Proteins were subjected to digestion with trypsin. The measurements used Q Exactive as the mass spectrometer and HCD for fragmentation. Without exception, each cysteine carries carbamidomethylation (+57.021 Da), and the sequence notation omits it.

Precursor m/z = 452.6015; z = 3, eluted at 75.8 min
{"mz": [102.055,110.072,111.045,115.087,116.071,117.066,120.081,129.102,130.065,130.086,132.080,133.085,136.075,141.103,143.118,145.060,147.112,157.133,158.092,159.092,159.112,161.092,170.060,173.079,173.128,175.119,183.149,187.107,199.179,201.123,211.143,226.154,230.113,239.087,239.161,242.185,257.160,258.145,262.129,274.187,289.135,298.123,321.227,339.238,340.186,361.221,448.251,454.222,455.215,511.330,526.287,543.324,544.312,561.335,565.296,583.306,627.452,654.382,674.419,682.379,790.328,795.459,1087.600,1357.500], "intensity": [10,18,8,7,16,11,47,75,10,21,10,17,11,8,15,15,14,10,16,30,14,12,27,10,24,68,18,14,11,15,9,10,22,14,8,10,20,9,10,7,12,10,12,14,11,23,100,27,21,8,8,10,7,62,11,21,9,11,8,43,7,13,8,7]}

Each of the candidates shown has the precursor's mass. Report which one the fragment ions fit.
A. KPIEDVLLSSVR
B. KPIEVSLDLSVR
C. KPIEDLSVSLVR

A (KPIEDVLLSSVR).

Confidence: 99%
Fragment assignments:
- 175.119: y1+
- 274.187: y2+
- 361.221: y3+
- 448.251: y4+
- 561.335: y5+
- 674.419: y6+
- 226.154: b2+
- 339.238: b3+
- 583.306: b5+
- 682.379: b6+
- 795.459: b7+
- 158.092: y1-NH3+
- 257.160: y2-NH3+
- 543.324: y5-H2O+
- 544.312: y5-NH3+
- 321.227: b3-H2O+
- 565.296: b5-H2O+
- 654.382: a6+
- 340.186: internal-PIE
- 455.215: internal-PIED
- 102.055: E immonium